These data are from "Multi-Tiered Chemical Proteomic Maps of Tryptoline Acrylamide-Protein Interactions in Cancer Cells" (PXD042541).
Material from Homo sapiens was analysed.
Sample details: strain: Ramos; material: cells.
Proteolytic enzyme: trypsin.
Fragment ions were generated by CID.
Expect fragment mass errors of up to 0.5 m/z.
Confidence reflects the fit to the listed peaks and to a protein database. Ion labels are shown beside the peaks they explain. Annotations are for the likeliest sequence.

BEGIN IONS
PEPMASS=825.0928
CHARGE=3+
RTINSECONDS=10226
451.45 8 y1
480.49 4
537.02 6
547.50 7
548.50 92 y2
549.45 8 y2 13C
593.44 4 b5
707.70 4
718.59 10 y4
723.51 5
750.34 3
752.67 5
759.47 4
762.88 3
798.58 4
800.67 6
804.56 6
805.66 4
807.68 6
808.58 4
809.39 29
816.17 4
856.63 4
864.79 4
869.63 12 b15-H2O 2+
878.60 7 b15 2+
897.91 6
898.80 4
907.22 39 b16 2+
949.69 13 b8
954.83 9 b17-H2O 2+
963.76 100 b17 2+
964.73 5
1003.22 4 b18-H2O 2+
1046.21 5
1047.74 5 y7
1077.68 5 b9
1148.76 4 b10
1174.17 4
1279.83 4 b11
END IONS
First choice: NSEVYQEVQAMFDTLGIPK[+304.2071] (confident)
Explained intensity: 71%
Bond coverage: 10 of 18
Protein match: Protein FAM98B (FAM98B, Q52LJ0)
Location: 143-161
Protein's organism: Homo sapiens
Measured neutral mass: 2472.257 Da
Residues whose order the peaks leave open: N1-Y5, Q6-V8, D13-L15